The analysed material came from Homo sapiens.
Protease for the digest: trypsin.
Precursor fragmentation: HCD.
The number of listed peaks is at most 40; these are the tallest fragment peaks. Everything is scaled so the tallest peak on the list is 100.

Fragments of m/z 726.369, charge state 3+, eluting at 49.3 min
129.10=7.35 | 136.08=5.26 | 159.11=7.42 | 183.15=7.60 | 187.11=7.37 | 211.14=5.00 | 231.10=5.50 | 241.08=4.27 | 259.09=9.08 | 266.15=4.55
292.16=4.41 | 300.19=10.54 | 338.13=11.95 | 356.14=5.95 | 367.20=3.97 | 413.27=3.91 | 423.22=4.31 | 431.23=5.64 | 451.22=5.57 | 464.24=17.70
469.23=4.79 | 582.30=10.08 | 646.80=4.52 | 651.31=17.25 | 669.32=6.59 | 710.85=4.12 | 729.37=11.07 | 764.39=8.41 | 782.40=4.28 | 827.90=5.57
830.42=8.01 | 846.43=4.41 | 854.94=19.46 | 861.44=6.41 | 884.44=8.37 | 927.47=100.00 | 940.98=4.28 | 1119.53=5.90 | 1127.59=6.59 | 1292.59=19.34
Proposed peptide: EEPLPPATSQSIPTFYFPR
Confidence in the match: 90%
Alternatives: none found
Formula: C102H149N23O30
Taxon: Homo sapiens
Neutral mass: 2176.085 Da
Peak assignments:
582.30,y4
729.37,y5 +F
830.42,y6 +T
927.47,y7 +P
464.24,y7++
1127.59,y9 +SI
854.94,y15++
259.09,b2 +EE
356.14,b3 +P
469.23,b4 +L
241.08,b2-H2O
338.13,b3-H2O
451.22,b4-H2O
1119.53,b11-H2O
231.10,a2
183.15,int PL-CO
211.14,int PL
266.15,int PPA
367.20,int PPAT
136.08,imm. Y